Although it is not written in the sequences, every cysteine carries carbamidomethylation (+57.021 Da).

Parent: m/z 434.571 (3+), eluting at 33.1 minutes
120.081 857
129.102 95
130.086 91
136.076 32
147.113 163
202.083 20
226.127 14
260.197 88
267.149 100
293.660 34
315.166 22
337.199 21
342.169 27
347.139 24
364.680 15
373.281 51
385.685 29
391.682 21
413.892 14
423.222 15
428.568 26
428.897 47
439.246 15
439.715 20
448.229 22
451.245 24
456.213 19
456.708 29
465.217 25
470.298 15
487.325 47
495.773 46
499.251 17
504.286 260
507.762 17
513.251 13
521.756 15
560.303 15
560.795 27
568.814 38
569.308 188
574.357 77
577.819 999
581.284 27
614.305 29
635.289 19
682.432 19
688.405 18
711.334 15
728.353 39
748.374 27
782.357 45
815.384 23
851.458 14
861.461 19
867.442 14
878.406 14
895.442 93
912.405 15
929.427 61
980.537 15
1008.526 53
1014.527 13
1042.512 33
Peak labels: y1 +K at 147.113 | y2 +I at 260.197 | y3 +L at 373.281 | y4 +N at 487.325 | y5 +S at 574.357 | y6 +N at 688.405 | y7 +Y at 851.458 | y8++ +R at 504.286 | y9++ +F at 577.819 | b3 +FFR at 451.245 | b3++ at 226.127 | b4 +Y at 614.305 | b5 +N at 728.353 | b5++ at 364.680 | b6 +S at 815.384 | b7 +N at 929.427 | b7++ at 465.217 | b8 +L at 1042.512 | b8++ at 521.756 | y1-H2O at 129.102 | y1-NH3 at 130.086 | y4-NH3 at 470.298 | y8-NH3++ at 495.773 | y9-H2O++ at 568.814 | y9-NH3++ at 569.308 | b7-NH3 at 912.405 | b7-H2O++ at 456.213 | b7-NH3++ at 456.708 | b8-NH3++ at 513.251 | a2 at 267.149 | p-H2O+++ at 428.568 | p-NH3+++ at 428.897 | int NS at 202.083 | int SNL at 315.166 | int FRYN at 581.284 | imm(F) at 120.081 | imm(Y) at 136.076
Peptide call: FFRYNSNLIK
Certainty: 99%
Monoisotopic mass: 1300.6928 Da
Matched intensity: 85%
Bond coverage: 9 of 9

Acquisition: Sample details: run type: standard. Fragmentation | HCD. The sample consists of synthetic peptides.